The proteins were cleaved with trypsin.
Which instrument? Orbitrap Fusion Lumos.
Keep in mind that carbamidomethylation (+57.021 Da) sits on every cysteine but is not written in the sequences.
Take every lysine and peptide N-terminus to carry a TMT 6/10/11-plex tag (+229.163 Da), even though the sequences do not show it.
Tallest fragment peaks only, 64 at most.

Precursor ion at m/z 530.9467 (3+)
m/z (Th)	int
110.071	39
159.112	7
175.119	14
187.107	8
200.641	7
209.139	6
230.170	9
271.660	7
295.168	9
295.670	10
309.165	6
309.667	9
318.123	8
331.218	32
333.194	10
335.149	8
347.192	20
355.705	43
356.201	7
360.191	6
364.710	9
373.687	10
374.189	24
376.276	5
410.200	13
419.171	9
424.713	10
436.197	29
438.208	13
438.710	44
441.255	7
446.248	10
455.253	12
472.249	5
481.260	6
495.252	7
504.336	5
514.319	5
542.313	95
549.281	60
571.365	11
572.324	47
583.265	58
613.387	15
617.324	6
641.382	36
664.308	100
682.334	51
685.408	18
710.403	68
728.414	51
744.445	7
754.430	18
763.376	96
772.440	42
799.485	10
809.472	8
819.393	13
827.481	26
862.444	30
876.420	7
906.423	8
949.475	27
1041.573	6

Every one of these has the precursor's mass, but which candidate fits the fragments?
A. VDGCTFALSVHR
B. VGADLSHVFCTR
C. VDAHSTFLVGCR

B
Matching b and y ions: 1 for A, 11 for B and 2 for C.

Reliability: 0.98
Interpreted peaks: 175.119 y1 +R; 436.197 y3 +CT; 583.265 y4 +F; 682.334 y5 +V; 819.393 y6 +H; 410.200 y6^2+; 906.423 y7 +S; 572.324 b4; 685.408 b5 +L; 772.440 b6 +S; 455.253 b7^2+ +H; 419.171 y3-17; 754.430 b6-18; 446.248 b7-18^2+; 744.445 a6; 110.071 imm(H); 230.170 whole tag